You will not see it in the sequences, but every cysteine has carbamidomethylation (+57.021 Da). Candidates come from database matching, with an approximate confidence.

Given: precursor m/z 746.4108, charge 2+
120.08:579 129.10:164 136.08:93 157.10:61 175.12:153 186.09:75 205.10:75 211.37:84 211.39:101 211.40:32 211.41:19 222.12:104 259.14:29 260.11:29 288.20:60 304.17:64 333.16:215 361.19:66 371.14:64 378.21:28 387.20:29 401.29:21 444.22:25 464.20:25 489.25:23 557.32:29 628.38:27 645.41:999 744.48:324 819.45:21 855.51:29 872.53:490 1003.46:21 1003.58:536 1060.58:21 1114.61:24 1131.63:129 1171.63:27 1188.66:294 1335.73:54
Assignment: GVFGQMQVPFLIR
Confidence: very strong
Calculated monoisotopic mass: 1490.8068 Da
Precursor mass error: +0.2 ppm
Matched intensity: 87%
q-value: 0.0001
From protein: HlyB family (hlyB, P74176)
Position in protein: 365-377
Fragment ions: 120.08 -> Imm-F, 129.10 -> a2, 157.10 -> b2, 175.12 -> y1, 186.09 -> internal GQ, 205.10 -> internal FG, 260.11 -> internal QM, 288.20 -> y2, 304.17 -> b3, 333.16 -> internal FGQ, 361.19 -> b4, 401.29 -> y3, 464.20 -> internal FGQM, 489.25 -> b5, 628.38 -> y5-NH3, 645.41 -> y5, 744.48 -> y6, 855.51 -> y7-NH3, 872.53 -> y7, 1003.58 -> y8, 1114.61 -> y9-NH3, 1131.63 -> y9, 1171.63 -> y10-NH3, 1188.66 -> y10, 1335.73 -> y11

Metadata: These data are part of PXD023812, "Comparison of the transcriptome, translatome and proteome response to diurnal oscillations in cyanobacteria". The sample is from Synechocystis sp. PCC 6803 substr. GT-I. The proteins underwent trypsin digestion. MS2 spectra: HCD, acquired on Q Exactive HF.